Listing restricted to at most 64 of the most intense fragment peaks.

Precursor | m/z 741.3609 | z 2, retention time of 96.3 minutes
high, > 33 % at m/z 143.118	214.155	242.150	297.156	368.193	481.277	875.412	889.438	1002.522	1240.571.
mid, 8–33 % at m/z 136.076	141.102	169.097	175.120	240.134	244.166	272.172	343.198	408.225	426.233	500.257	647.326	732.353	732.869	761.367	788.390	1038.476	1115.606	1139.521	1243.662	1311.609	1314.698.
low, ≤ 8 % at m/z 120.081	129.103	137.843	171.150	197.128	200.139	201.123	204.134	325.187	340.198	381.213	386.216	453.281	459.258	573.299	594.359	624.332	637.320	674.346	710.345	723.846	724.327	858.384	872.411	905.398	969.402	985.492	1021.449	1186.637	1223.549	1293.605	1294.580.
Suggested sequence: (+57.02)-LATTYNNFNNPR, probability 0.75 / anything else, probability 0.25
Peak assignments:
  120.081 imm F
  136.076 imm Y
  143.118 a1
  175.120 y1
  214.155 a2
  242.150 b2
  272.172 y2
  325.187 b3-H2O
  343.198 b3
  386.216 y3
  426.233 b4-H2O
  500.257 y4
  647.326 y5
  732.353 p-H2O 2+
  761.367 y6
  858.384 y7-NH3
  875.412 y7
  1021.449 y8-NH3
  1038.476 y8
  1139.521 y9
  1223.549 y10-NH3
  1240.571 y10
  1293.605 y11-H2O
  1294.580 y11-NH3
  1311.609 y11

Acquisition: Sample conditions: organism: Synechococcus; treatment: cyanophage infection. Protease: trypsin. Acquisition details: instrument Q Exactive, fragmentation HCD.